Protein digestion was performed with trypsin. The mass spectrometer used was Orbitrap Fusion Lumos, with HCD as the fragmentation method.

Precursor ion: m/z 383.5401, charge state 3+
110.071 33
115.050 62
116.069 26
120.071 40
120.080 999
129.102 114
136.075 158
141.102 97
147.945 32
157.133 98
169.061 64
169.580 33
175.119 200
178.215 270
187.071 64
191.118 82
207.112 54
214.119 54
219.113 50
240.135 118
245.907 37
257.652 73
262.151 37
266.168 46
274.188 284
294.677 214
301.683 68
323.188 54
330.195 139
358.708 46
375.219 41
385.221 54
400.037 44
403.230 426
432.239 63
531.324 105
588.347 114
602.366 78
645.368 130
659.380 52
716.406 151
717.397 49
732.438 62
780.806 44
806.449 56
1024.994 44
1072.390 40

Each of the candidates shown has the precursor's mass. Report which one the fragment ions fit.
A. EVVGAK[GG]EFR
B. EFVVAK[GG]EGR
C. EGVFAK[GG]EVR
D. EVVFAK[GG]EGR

C, namely EGVFAK[GG]EVR. Series b and y, matched ions: 1 for A, 1 for B, 9 for C and 1 for D.

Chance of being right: 0.99
Peak annotations: 120.080 [immonium F]; 169.061 [b2-H2O]; 175.119 [y1]; 187.071 [b2]; 191.118 [internal FA-CO]; 219.113 [internal FA]; 274.188 [y2]; 323.188 [y4++]; 358.708 [y5++]; 385.221 [y3-H2O]; 403.230 [y3]; 432.239 [y6++]; 645.368 [y4]; 716.406 [y5]